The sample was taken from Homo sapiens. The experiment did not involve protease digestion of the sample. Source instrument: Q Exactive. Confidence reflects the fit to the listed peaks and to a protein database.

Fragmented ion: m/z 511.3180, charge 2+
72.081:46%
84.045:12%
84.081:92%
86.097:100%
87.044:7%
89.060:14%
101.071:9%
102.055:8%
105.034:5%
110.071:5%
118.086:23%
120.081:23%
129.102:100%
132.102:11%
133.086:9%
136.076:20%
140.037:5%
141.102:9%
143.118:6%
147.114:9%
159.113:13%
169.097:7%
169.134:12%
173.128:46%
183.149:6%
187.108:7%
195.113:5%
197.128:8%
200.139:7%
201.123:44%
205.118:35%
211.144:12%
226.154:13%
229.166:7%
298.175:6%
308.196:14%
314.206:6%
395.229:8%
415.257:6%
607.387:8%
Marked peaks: 118.09 y1 +V, 205.12 y2 +S, 415.26 y4 +PL, 201.12 b2 +TV, 314.21 b3 +L, 607.39 b6 +PVP, 187.11 y2-H2O, 173.13 a2, 169.13 int PV-CO, 183.15 int LP-CO, 195.11 int PP, 197.13 int PV, 211.14 int LP, 298.18 int PLS, 308.20 int PPL, 395.23 int PPLS, 72.08 immonium V, 86.10 immonium L/I
Peptide: TVLPVPPLSV
Posterior probability: 0.98
Competing matches: -
Elemental formula: C49H84N10O13 | Theoretical neutral mass: 1020.6219 Da | Matched intensity: 50% | Source protein: DNA-directed RNA polymerase II subunit RPB1 (POLR2A, P24928) | Order taken from the database: T1-V2, P4-P6, P7-L8